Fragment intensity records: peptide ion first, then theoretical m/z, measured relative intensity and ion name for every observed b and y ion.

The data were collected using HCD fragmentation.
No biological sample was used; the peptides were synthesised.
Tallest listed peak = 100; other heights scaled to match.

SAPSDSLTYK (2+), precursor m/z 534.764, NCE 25
159.076 5 b2
455.729 100 y8(2+)
491.248 1 y9(2+)
726.367 2 y6
813.399 5 y7
910.452 13 y8

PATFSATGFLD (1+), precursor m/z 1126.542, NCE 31
169.097 42 b2
247.129 14 y2
270.145 100 b3
394.197 4 y3
417.213 43 b4
504.245 34 b5
552.266 15 y5
575.282 35 b6
623.304 10 y6
676.330 32 b7
733.352 35 b8
857.404 7 y8
880.420 33 b9
993.504 14 b10

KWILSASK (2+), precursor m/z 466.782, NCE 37
147.113 42 y1
234.145 75 y2
305.182 40 y3
315.182 10 b2
392.214 100 y4
428.266 10 b3
505.298 83 y5
541.350 4 b4
618.382 81 y6
628.382 4 b5
699.419 4 b6
786.451 6 b7
804.461 48 y7

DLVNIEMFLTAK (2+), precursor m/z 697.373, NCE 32
147.113 7 y1
218.150 8 y2
229.118 100 b2
319.198 24 y3
328.187 19 b3
432.282 14 y4
442.230 15 b4
555.314 5 b5
579.350 16 y5
710.391 24 y6
839.433 62 y7
952.517 30 y8
1066.560 63 y9
1165.629 16 y10
1176.597 5 b10

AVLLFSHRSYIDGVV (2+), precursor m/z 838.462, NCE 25
171.113 6 b2
284.197 23 b3
397.281 8 b4
544.349 3 b5
587.822 12 b10(2+)
631.381 3 b6
640.325 3 y11(2+)
644.364 21 b11(2+)
696.867 7 y12(2+)
701.878 63 b12(2+)
730.388 71 b13(2+)
753.409 13 y13(2+)
768.440 3 b7
779.922 100 b14(2+)
908.484 8 y8
924.541 7 b8
1045.542 8 y9
1132.575 16 y10
1174.637 6 b10
1279.643 18 y11
1287.721 3 b11
1392.727 6 y12

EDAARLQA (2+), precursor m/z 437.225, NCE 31
218.114 8 y2
245.077 12 b2
487.299 27 y4
558.336 69 y5
629.373 100 y6
744.400 38 y7

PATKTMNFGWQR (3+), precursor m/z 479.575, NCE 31
169.097 14 b2
175.119 13 y1
245.132 1 y3(2+)
270.145 5 b3
303.178 13 y2
315.668 2 b6(2+)
347.177 4 y5(2+)
372.689 2 b7(2+)
398.240 4 b4
489.257 25 y3
499.287 5 b5
546.278 100 y4
584.290 17 y9(2+)
630.328 4 b6
634.814 19 y10(2+)
670.332 30 y11(2+)
693.347 55 y5
744.371 6 b7
807.390 28 y6
938.430 20 y7
948.461 2 b9
1039.478 33 y8
1167.573 4 y9

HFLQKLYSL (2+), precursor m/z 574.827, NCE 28
110.071 78 immonium H
132.102 12 y1
219.134 44 y2
285.135 100 b2
382.197 15 y3
384.232 20 b6(2+)
398.219 17 b3
465.763 57 b7(2+)
495.281 22 y4
509.279 22 b8(2+)
526.277 28 b4
623.376 18 y5
654.372 24 b5
751.435 17 y6
767.456 26 b6
864.519 51 y7
930.520 20 b7
1011.587 35 y8

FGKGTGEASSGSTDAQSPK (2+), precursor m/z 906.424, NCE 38
147.113 19 y1
205.097 4 b2
244.166 100 y2
331.198 58 y3
333.192 12 b3
390.214 27 b4
459.256 5 y4
491.261 6 b5
530.293 47 y5
548.283 4 b6
641.781 4 b14(2+)
645.320 5 y6
677.325 11 b7
746.368 5 y7
748.362 11 b8
804.379 17 y17(2+)
832.890 5 y18(2+)
833.400 14 y8
835.394 4 b9
890.421 19 y9
977.453 25 y10
979.448 4 b11
1064.485 31 y11
1135.523 29 y12
1264.565 6 y13
1282.555 4 b14
1321.587 17 y14
1422.634 12 y15
1479.656 12 y16

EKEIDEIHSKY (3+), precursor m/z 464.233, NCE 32
182.081 86 y1
199.108 3 y3(2+)
258.145 9 b2
267.637 62 y4(2+)
310.176 28 y2
324.179 24 y5(2+)
387.187 12 b3
388.701 13 y6(2+)
397.208 58 y3
446.214 29 y7(2+)
502.756 22 y8(2+)
534.267 100 y4
541.262 4 b9(2+)
567.277 12 y9(2+)
605.309 33 b10(2+)
615.298 10 b5
631.325 7 y10(2+)
647.351 23 y5
744.341 8 b6
776.394 18 y6
891.421 55 y7
1004.505 7 y8